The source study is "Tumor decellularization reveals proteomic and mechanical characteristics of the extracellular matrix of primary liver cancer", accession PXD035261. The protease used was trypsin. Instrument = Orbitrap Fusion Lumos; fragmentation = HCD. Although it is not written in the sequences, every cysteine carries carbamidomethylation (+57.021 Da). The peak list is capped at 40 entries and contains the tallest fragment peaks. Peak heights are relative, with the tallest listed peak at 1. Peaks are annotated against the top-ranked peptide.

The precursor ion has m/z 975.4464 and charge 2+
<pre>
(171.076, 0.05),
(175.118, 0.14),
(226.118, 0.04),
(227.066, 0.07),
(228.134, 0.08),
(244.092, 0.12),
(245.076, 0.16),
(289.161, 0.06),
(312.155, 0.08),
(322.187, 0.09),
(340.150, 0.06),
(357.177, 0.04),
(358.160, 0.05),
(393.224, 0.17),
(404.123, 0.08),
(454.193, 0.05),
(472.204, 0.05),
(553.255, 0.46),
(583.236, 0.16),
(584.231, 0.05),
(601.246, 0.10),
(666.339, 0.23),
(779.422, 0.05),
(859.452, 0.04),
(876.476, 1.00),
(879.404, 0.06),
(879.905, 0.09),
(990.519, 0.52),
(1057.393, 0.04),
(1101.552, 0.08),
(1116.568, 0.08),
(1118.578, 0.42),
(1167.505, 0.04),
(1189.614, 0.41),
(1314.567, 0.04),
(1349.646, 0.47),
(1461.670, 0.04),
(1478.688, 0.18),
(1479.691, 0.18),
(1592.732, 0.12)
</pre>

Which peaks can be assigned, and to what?
m/z 175.118: y1
m/z 227.066: b2-18
m/z 228.134: internal-IN
m/z 244.092: internal-NE
m/z 245.076: b2
m/z 322.187: y2
m/z 340.150: b3-18
m/z 357.177: internal-INE
m/z 358.160: b3
m/z 393.224: y3
m/z 404.123: internal-NEC
m/z 454.193: b4-18
m/z 472.204: b4
m/z 553.255: y4
m/z 583.236: b5-18
m/z 601.246: b5
m/z 666.339: y5
m/z 779.422: y6
m/z 859.452: y7-17
m/z 876.476: y7
m/z 990.519: y8
m/z 1057.393: b9-17
m/z 1101.552: y9-17
m/z 1118.578: y9
m/z 1189.614: y10
m/z 1349.646: y11
m/z 1461.670: y12-17
m/z 1478.688: y12
m/z 1479.691: y12 M+1
m/z 1592.732: y13

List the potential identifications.
EDINECAQNPLLCAFR, 99%

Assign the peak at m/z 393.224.
You are looking at y3 at m/z 393.224, which corresponds to the last 3 residues (AFR), charge 1+.